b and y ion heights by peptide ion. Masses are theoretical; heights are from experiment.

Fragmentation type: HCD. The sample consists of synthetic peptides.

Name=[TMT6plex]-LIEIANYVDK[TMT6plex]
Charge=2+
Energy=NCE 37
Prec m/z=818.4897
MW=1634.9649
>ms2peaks
376.276,100 <y1>
585.381,93 <b3>
343.254,77 <b1>
456.338,41 <b2>
698.465,39 <b4>
938.514,36 <y6>
491.303,29 <y2>
769.502,29 <b5>
883.545,27 <b6>
867.477,22 <y5>
1180.641,21 <y8>
590.371,20 <y3>
1293.725,19 <y9>
1051.599,18 <y7>
753.434,17 <y4>
1046.608,17 <b7>
1260.704,17 <b9>
1145.677,7 <b8>
434.242,1 <y5²⁺>
END

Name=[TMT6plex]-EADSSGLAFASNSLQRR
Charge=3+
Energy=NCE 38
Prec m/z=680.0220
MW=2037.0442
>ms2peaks
776.362,100 <b6>
545.277,49 <b3>
175.119,40 <y1>
889.446,31 <b7>
359.213,21 <b1>
719.341,21 <b5>
632.309,18 <b4>
960.484,18 <b8>
430.250,17 <b2>
331.220,14 <y2>
747.395,9 <y14²⁺>
932.474,6 <b16²⁺>
860.470,4 <y7>
1107.552,4 <b9>
575.310,3 <y10²⁺>
931.507,3 <y8>
466.257,2 <y8²⁺>
539.791,2 <y9²⁺>
659.395,2 <y5>
840.427,2 <y16²⁺>
1078.575,2 <y9>
1149.612,2 <y10>
330.201,1 <y5²⁺>
387.222,1 <y6²⁺>
430.738,1 <y7²⁺>
459.279,1 <y3>
572.363,1 <y4>
660.363,1 <y12²⁺>
773.438,1 <y6>
1319.718,1 <y12>
END

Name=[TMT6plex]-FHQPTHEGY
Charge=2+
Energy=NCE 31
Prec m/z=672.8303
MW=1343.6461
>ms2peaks
642.356,100 <b3>
553.783,71 <b7²⁺>
582.293,57 <b8²⁺>
840.457,56 <b5>
489.261,40 <b6²⁺>
514.298,40 <b2>
703.305,38 <y6>
505.204,28 <y4>
377.239,14 <b1>
182.081,10 <y1>
977.515,9 <b6>
968.422,7 <y8>
420.732,6 <b5²⁺>
END

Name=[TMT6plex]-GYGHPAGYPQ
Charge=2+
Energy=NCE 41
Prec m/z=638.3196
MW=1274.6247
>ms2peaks
244.129,100 <y2>
644.335,84 <b4>
507.276,47 <b3>
147.076,45 <y1>
435.227,23 <b7²⁺>
406.716,14 <b6²⁺>
287.192,9 <b1>
371.198,9 <b5²⁺>
450.255,9 <b2>
869.447,9 <b7>
812.425,7 <b6>
END

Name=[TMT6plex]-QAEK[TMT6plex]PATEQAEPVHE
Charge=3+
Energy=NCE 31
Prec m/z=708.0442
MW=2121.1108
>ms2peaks
821.446,100 <b11²⁺>
919.507,76 <b13²⁺>
285.119,62 <y2>
869.972,29 <b12²⁺>
481.241,25 <y4>
756.925,18 <b10²⁺>
721.406,16 <b9²⁺>
458.287,10 <b4²⁺>
657.377,10 <b8²⁺>
542.332,6 <b6²⁺>
558.308,4 <b3>
592.856,3 <b7²⁺>
915.566,3 <b4>
358.229,2 <b1>
429.266,2 <b2>
610.283,2 <y5>
1207.559,2 <y11>
148.060,1 <y1>
END

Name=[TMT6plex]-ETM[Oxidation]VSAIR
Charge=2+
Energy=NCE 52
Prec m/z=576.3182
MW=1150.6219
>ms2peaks
175.119,100 <y1>
460.260,38 <b2>
359.213,29 <b1>
446.272,10 <y4>
607.296,10 <b3>
288.203,9 <y2>
545.341,9 <y5>
359.240,5 <y3>
706.364,2 <b4>
793.396,2 <b5>
397.215,1 <y7²⁺>
END

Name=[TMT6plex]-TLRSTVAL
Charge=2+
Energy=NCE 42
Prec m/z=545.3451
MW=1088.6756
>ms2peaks
132.102,100 <y1>
203.139,96 <y2>
394.745,92 <b5²⁺>
479.798,75 <b7²⁺>
331.218,62 <b1>
344.221,30 <b4²⁺>
759.472,25 <y7>
887.551,25 <b6>
646.388,19 <y6>
788.483,19 <b5>
380.240,8 <y7²⁺>
600.403,8 <b3>
687.435,8 <b4>
958.588,6 <b7>
302.207,4 <y3>
403.255,4 <y4>
END

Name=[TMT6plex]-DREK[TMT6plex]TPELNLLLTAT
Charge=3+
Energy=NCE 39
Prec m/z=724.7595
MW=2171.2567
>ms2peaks
771.438,100 <b9²⁺>
827.980,28 <b10²⁺>
657.875,18 <b7²⁺>
714.417,11 <b8²⁺>
884.522,11 <b11²⁺>
120.066,9 <y1>
191.103,6 <y2>
544.827,3 <b5²⁺>
345.197,2 <b1>
292.150,1 <y3>
494.303,1 <b4²⁺>
630.341,1 <b3>
END

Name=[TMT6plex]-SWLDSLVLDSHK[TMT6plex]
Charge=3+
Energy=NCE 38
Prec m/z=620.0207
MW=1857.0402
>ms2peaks
376.276,100 <y1>
818.425,74 <b5>
257.171,57 <y2²⁺>
931.509,53 <b6>
600.367,51 <y3>
731.393,49 <b4>
715.394,48 <y4>
300.687,44 <y3²⁺>
513.335,42 <y2>
828.478,36 <y5>
358.200,26 <y4²⁺>
414.742,24 <y5²⁺>
1030.577,20 <b7>
503.282,17 <b2>
616.366,16 <b3>
317.202,10 <b1>
927.546,9 <y6>
464.277,7 <y6²⁺>
1258.688,5 <b9>
1143.661,3 <b8>
564.335,2 <y8²⁺>
1345.720,1 <b10>
END

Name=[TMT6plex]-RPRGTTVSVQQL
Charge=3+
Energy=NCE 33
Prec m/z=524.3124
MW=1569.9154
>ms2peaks
656.388,100 <b10²⁺>
592.359,59 <b9²⁺>
542.825,27 <b8²⁺>
720.418,21 <b11²⁺>
132.102,10 <y1>
260.160,9 <y2>
499.309,4 <b7²⁺>
487.287,2 <y4>
388.219,1 <y3>
END

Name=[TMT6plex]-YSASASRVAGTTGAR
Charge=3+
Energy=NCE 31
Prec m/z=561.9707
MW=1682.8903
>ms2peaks
562.294,100 <y6>
561.809,4 <b9²⁺>
526.290,3 <b8²⁺>
175.119,1 <y1>
633.331,1 <y7>
719.878,1 <b13²⁺>
755.397,1 <b14²⁺>
END